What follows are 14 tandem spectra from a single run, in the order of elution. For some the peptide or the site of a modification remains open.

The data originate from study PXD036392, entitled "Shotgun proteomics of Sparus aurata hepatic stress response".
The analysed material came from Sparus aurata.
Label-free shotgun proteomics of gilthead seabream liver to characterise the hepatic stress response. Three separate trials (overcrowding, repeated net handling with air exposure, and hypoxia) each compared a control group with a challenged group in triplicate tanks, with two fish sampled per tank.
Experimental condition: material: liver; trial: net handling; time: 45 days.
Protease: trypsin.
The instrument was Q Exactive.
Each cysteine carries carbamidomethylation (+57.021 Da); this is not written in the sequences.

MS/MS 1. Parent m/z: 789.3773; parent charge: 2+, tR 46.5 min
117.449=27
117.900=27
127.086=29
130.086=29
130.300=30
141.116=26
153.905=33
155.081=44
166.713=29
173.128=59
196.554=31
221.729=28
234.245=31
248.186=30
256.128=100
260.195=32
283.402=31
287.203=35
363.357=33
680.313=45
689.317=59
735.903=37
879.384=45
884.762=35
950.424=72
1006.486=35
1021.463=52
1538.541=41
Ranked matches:
* SLPGTTAAECESNLK	90%
Explained intensity: 45%; Protein: Eukaryotic translation initiation factor 4E family member 3 (EIF4E3, A0A671XNK0); Order taken from the database: S1-L2, P3-T6, E9-N13, L14-K15
Ions assigned: 256.13 -> internal PGT | 950.42 -> y(8) | 173.13 -> a(2) | 689.32 -> y(13)^2 | 1021.46 -> y(9) | 879.38 -> y(7) | 680.31 -> y(13)-H2O^2 | 260.20 -> y(2) | 130.09 -> y(1)-NH3

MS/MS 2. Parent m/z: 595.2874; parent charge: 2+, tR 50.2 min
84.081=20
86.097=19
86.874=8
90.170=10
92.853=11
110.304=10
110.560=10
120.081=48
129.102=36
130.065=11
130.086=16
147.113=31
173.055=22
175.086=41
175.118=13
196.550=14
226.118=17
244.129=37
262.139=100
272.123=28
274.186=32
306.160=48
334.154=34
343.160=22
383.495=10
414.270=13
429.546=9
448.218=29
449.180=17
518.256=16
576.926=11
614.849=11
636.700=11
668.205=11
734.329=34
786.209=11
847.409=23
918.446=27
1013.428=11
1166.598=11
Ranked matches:
* DGVALTDEDVR	99%
Explained intensity: 30%; Protein: Thymidine phosphorylase (TYMP, A0A671W9R7); Order taken from the database: D1-G2, T6-D7, E8-D9
Ions assigned: 244.13 -> a(3) | 734.33 -> y(6) | 274.19 -> y(2) | 272.12 -> b(3) | 918.45 -> y(8) | 847.41 -> y(7) | 343.16 -> b(4) | 173.06 -> b(2) | 86.10 -> immonium L/I | 518.26 -> y(4) | 175.12 -> y(1)

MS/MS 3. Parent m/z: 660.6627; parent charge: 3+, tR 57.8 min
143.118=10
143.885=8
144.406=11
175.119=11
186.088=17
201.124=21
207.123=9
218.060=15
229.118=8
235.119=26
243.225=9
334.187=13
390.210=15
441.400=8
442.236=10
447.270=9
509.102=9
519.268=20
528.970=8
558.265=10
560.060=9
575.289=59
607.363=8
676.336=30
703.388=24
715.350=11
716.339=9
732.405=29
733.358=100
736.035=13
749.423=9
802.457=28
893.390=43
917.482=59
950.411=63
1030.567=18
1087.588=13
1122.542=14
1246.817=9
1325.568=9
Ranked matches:
* GQPHVLAVDLGCGTGQNTR	99%
Explained intensity: 78%; Protein: Zgc:162396 (zgc:162396, A0A671VYS5); Order taken from the database: G1-Q2, P3-V5, L6-A7, G15-Q16, N17-T18
Ions assigned: 733.36 -> y(7) | 950.41 -> y(9) | 575.29 -> y(5) | 917.48 -> b(9) | 893.39 -> y(8) | 676.34 -> y(6) | 802.46 -> b(8) | 235.12 -> internal PH | 703.39 -> b(7) | 201.12 -> internal DL-CO | 519.27 -> b(5) | 1030.57 -> b(10) | 186.09 -> b(2) | 218.06 -> internal GC | 390.21 -> y(3) | 1087.59 -> b(11) | 334.19 -> internal PHV | 715.35 -> y(7)-H2O | 175.12 -> y(1) | 558.27 -> y(5)-NH3 | 447.27 -> internal PHVL | 207.12 -> internal PH-CO | 716.34 -> y(7)-NH3 | 229.12 -> internal DL

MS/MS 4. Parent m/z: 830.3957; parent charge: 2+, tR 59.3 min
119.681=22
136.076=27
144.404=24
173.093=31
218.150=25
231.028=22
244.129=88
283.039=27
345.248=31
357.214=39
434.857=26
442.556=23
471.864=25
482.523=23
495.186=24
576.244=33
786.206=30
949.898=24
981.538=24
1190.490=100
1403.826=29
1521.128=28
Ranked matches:
* TAAILPNGVSCPDGCK	90%
Explained intensity: 40%; Protein: Histone deacetylase 10 (hdac10, A0A671YS73); Order taken from the database: T1-A2, P6-C11, P12-K16
Ions assigned: 1190.49 -> y(11) | 244.13 -> b(3) | 357.21 -> b(4) | 576.24 -> y(5) | 173.09 -> b(2)

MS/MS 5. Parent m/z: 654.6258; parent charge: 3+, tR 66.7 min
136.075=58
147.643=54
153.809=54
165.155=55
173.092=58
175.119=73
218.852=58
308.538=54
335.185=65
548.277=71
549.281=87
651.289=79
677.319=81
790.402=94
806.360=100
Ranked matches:
* HPWTEFAESAEEGNTTR	90%
Explained intensity: 39%; Protein: Beta-ureidopropionase (UPB1, A0A671XIF1); Order taken from the database: H1-E5, F6-A10, G13-T16
Ions assigned: 806.36 -> y(7) | 677.32 -> y(6) | 651.29 -> b(5) | 175.12 -> y(1) | 548.28 -> y(5)

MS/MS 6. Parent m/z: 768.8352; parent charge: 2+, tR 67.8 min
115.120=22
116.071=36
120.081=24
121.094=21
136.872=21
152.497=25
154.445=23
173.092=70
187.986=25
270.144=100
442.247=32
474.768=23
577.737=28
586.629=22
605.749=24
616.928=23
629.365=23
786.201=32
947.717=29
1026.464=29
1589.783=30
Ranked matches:
* DPNPPATMEEGGAPGP	60%
* none of these	40%
Ions assigned: 270.14 -> y(3) | 173.09 -> y(2) | 116.07 -> y(1)

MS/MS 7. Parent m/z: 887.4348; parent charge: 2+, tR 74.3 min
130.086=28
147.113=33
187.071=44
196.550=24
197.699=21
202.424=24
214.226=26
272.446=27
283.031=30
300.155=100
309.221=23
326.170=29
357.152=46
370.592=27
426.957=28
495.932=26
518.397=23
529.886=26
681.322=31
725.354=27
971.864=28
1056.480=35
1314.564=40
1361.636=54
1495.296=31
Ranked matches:
* DALLPCDREEDISIK	90%
Explained intensity: 40%; Protein: Alpha-2-macroglobulin-like (LOC115574604, A0A671U9S6); Order taken from the database: D1-A2, P5-D11, I12-I14
Ions assigned: 300.16 -> b(3) | 1361.64 -> y(11) | 187.07 -> b(2) | 1314.56 -> b(11) | 147.11 -> y(1) | 681.32 -> y(11)^2 | 130.09 -> y(1)-NH3

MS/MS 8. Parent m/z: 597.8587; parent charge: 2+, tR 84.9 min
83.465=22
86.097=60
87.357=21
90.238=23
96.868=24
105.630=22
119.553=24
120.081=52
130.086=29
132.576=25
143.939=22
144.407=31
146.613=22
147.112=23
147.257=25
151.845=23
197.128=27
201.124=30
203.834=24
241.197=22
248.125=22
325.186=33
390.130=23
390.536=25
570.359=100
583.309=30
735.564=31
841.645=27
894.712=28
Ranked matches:
* VPSDLLPVQVK	90%
Explained intensity: 31%; Protein: Plexin b2a, tandem duplicate 1 (PLXNB2, A0A671Y1Q8); Order taken from the database: V1-P2, S3-L6, P7-V10
Ions assigned: 570.36 -> y(5) | 86.10 -> immonium L/I | 325.19 -> internal PVQ | 130.09 -> y(1)-NH3 | 197.13 -> b(2) | 147.11 -> y(1)

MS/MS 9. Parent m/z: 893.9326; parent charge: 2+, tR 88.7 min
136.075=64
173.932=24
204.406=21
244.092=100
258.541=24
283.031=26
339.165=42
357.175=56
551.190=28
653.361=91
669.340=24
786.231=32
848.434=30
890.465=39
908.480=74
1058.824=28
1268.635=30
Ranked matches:
* ENLYSGTNPGTPSLSHL	90%
Explained intensity: 63%; Protein: Peroxisomal succinyl-coenzyme A thioesterase-like (LOC115586658, A0A671YKR2); Order taken from the database: E1-N2, Y4-N8, P9-T11, P12-L17
Ions assigned: 244.09 -> b(2) | 653.36 -> y(6) | 908.48 -> y(9) | 136.08 -> immonium Y | 357.18 -> b(3) | 339.17 -> b(3)-H2O | 890.47 -> y(9)-H2O

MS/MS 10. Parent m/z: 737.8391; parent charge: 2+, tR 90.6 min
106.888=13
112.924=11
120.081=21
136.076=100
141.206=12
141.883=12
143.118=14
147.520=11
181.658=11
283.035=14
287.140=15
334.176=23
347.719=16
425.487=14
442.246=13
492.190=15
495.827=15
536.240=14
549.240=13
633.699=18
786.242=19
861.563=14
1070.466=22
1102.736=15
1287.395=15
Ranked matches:
* GLYAPFDCTATMK	60%
* none of these	40%
Ions assigned: 136.08 -> immonium Y | 334.18 -> b(3) | 1070.47 -> y(9) | 120.08 -> immonium F | 143.12 -> a(2)

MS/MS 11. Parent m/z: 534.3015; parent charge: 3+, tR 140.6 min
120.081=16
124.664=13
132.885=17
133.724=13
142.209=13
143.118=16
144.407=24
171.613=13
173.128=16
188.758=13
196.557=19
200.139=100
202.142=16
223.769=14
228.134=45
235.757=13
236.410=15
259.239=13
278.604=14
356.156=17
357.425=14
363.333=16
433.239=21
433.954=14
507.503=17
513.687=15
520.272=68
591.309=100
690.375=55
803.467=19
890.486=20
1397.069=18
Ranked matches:
* NLVDVGLSLVASGGTAK	90%
Explained intensity: 54%; Protein: Bifunctional purine biosynthesis protein ATIC (ATIC, A0A671X2J0); Order taken from the database: N1-L2, V3-L7, G13-K17
Ions assigned: 591.31 -> y(7) | 200.14 -> a(2) | 520.27 -> y(6) | 690.38 -> y(8) | 228.13 -> b(2) | 433.24 -> y(5) | 890.49 -> y(10) | 803.47 -> y(9)

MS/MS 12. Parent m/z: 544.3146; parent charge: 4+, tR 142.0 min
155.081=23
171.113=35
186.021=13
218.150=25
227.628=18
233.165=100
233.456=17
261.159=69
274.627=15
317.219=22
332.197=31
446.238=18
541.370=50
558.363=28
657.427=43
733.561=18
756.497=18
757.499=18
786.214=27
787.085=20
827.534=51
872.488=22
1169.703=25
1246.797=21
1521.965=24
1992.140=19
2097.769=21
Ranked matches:
* GLFLPGYKEPLFRDPLLAK	90%
Explained intensity: 20%; Protein: 4-hydroxyphenylpyruvate dioxygenase (hpda, A0A671TRB6); Order taken from the database: G1-L2, F3-L4, P5-E9, P10-D14, P15-L17, A18-K19
Ions assigned: 541.37 -> y(5) | 171.11 -> b(2) | 1169.70 -> y(10) | 218.15 -> y(2) | 872.49 -> y(15)^2

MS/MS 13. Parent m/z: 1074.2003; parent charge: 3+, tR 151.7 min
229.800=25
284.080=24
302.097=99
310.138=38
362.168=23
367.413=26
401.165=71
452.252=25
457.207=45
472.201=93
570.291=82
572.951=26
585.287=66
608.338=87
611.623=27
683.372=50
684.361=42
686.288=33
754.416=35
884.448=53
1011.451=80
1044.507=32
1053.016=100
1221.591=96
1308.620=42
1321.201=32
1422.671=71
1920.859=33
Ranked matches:
* DDAVALVDVFAPPDFILNSPIGCADGQLYK	90%
Explained intensity: 77%; Order taken from the database: D1-A3, D8-A11, P12-L17, P20-I21, G22-D25, G26-K30
Ions assigned: 1053.02 -> y(19)^2 | 302.10 -> b(3) | 1221.59 -> y(11) | 472.20 -> b(5) | 608.34 -> y(5) | 570.29 -> internal PPDFI | 1011.45 -> y(9) | 1422.67 -> y(13) | 401.17 -> b(4) | 585.29 -> b(6) | 683.37 -> internal PPDFIL | 457.21 -> internal PPDF | 684.36 -> b(7) | 1308.62 -> y(12) | 310.14 -> internal PPD | 1044.51 -> y(19)-NH3^2 | 362.17 -> internal DVF

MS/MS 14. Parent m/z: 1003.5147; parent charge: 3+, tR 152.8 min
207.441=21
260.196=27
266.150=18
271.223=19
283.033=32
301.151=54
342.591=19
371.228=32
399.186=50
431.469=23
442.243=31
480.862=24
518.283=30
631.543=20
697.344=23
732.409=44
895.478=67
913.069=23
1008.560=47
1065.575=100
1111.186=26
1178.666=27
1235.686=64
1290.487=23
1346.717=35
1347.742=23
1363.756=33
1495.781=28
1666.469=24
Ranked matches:
* SVNPSVDIGQIEGAFMQGLGLYTLEELK	90%
Explained intensity: 62%; Protein: Xanthine dehydrogenase/oxidase (LOC115577014, A0A671YSL1); Order taken from the database: S1-N3, P4-M16, T23-L24, L27-K28
Ions assigned: 1065.58 -> y(9) | 895.48 -> y(7) | 1235.69 -> y(11) | 301.15 -> b(3) | 399.19 -> internal PSVD | 1008.56 -> y(8) | 732.41 -> y(6) | 1346.72 -> y(12)-NH3 | 1363.76 -> y(12) | 371.23 -> y(3)-H2O | 518.28 -> y(4) | 1178.67 -> y(10) | 260.20 -> y(2)